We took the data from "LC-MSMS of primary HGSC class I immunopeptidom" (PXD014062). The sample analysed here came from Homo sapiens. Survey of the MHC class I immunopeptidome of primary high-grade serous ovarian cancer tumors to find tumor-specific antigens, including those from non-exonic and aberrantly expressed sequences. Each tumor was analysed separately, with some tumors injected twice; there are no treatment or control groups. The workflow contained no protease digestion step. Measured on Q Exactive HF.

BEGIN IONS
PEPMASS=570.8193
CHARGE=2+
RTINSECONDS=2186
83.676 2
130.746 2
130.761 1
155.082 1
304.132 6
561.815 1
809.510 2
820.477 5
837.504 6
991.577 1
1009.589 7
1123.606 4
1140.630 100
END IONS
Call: RRIPVSQPGM
Est. probability: 60%
Fragment ions:
mz,ion
1140.630,precursor
837.504,b7
304.132,y3
820.477,b7-NH3
809.510,a7
561.815,precursor-H2O^2+
991.577,b9